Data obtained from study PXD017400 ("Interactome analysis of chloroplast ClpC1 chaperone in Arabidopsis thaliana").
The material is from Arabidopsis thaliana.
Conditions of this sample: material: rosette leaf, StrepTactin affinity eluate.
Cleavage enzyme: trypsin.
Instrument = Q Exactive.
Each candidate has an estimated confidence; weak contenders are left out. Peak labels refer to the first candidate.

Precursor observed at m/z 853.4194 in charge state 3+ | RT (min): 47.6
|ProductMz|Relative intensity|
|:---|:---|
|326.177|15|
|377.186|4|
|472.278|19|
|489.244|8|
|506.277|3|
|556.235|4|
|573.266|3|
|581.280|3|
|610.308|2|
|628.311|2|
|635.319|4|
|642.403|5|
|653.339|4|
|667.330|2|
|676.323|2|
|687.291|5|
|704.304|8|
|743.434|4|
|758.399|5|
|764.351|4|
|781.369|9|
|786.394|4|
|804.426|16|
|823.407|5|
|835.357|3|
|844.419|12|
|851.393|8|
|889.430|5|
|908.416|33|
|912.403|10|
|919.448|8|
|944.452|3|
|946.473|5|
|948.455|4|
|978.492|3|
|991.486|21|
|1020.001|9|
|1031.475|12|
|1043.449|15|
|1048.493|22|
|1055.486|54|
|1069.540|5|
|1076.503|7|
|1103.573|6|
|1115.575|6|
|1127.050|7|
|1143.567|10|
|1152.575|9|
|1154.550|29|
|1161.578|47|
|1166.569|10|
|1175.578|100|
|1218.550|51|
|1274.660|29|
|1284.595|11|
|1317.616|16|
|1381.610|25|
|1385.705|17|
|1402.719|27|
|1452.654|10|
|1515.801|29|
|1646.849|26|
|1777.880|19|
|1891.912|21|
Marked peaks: {"804.43": "y7", "919.45": "y8 +D", "1048.49": "y9 +E", "1161.58": "y10 +L", "581.28": "y10++", "1274.66": "y11 +I", "1402.72": "y12 +Q", "1515.80": "y13 +L", "758.40": "y13++", "1646.85": "y14 +M", "1777.88": "y15 +M", "889.43": "y15++", "1891.91": "y16 +N", "946.47": "y16++", "1020.00": "y17++ +F", "1069.54": "y18++ +V", "1127.05": "y19++ +D", "1175.58": "y20++ +P", "667.33": "b6", "781.37": "b7 +N", "912.40": "b8 +M", "1043.45": "b9 +M", "1284.60": "b11 +LQ", "1031.48": "y9-NH3", "1143.57": "y10-H2O", "1385.71": "y12-NH3", "1166.57": "y20-H2O++", "764.35": "b7-NH3", "573.27": "int. PDVFN", "704.30": "int. PDVFNM"}
Sequence: AHPDVFNMMLQILEDGRLTDS[Formyl]K - 45%; else AHPDVFNMMLQILEDGRLT[Formyl]DSK - 40%
Positional isomers that this scan does not fully resolve.